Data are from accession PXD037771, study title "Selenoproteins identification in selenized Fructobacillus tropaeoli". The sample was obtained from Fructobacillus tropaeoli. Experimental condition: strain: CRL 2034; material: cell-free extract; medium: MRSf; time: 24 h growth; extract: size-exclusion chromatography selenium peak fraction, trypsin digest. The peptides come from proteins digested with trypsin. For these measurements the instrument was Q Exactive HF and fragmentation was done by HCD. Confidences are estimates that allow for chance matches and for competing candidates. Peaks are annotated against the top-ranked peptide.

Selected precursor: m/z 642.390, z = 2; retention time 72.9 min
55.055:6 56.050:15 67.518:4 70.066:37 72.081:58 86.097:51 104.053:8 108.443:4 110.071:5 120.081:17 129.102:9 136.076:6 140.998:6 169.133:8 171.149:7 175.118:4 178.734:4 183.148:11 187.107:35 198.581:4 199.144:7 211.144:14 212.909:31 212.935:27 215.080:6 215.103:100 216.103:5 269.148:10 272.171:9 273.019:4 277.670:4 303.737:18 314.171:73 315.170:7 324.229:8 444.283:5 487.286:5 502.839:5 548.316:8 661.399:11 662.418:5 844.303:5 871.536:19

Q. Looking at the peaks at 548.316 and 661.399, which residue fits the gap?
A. That is a gap of 113.083, so it matches leucine or isoleucine (L/I) (residue mass 113.084).

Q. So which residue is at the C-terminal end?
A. R, that is, arginine.

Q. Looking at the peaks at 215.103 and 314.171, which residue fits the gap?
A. Observed 99.068, residue mass 99.068, matched to valine (V).

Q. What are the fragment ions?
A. 175.118 y1 +R | 272.171 y2 +P | 548.316 y4 +YI | 661.399 y5 +L | 871.536 y7 +PL | 215.103 b2 +DV | 314.171 b3 +V | 187.107 a2 | 171.149 int. VV-28 | 183.148 int. PL-28 | 199.144 int. VV | 211.144 int. PL | 324.229 int. PLL | 487.286 int. PLLY | 70.066 immonium P | 72.081 immonium V | 86.097 immonium L/I | 136.076 immonium Y

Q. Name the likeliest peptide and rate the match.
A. {"DVVVPLLYIPR": "very strong, 99%"}

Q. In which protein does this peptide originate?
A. N-acetylmuramoyl-L-alanine amidase (FTRO_0020720, A0A3F3GXS2), residues 162 to 172.

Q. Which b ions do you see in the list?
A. b2 and b3.